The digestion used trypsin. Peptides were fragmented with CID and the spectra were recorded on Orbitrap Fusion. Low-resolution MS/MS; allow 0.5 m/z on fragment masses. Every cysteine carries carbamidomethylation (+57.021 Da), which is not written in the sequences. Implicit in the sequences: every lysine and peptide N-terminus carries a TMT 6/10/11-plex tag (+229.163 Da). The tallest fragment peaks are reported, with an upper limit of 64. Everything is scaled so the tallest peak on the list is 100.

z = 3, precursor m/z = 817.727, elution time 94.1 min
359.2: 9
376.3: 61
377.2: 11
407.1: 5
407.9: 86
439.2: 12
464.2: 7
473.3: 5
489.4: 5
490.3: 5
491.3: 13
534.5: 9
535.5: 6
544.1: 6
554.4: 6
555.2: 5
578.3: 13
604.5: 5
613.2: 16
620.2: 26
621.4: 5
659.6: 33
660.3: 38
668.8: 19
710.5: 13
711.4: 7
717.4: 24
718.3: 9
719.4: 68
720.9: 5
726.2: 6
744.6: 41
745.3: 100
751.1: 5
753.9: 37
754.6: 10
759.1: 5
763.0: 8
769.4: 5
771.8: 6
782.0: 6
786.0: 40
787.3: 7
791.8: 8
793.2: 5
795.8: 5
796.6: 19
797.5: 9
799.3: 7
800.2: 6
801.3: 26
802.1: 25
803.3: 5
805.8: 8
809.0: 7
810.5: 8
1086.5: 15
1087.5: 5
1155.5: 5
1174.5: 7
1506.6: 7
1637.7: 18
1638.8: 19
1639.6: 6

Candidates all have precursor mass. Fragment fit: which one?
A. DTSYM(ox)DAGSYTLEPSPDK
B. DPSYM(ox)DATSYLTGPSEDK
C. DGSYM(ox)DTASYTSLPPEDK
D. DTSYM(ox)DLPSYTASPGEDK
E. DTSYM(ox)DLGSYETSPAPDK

C; DGSYM(ox)DTASYTSLPPEDK. The counts of b and y ions that match are 3 for A, 3 for B, 12 for C, 3 for D and 3 for E.

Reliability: 99%
Fragment matches:
| m/z | ion |
|---|---|
| 376.3 | y1+ |
| 491.3 | y2+ |
| 620.2 | y3+ |
| 717.4 | y4+ |
| 407.9 | y5++ |
| 769.4 | y12++ |
| 489.4 | b3+ |
| 799.3 | b5+ |
| 1086.5 | b8+ |
| 668.8 | b10++ |
| 763.0 | b12++ |
| 1637.7 | b13+ |
| 473.3 | y2-H2O+ |
| 1155.5 | b9-H2O+ |
| 578.3 | b9-H2O++ |
| 659.6 | b10-H2O++ |
| 1506.6 | b12-H2O+ |
| 753.9 | b12-H2O++ |
| 810.5 | b13-H2O++ |
| 359.2 | y4++ or y1-NH3+ |
| 710.5 | b11-H2O++ or y11-NH3++ |
| 377.2 | y1+ isotope |
| 621.4 | y3+ isotope |
| 718.3 | y4+ isotope |
| 1087.5 | b8+ isotope |
| 1638.8 | b13+ isotope |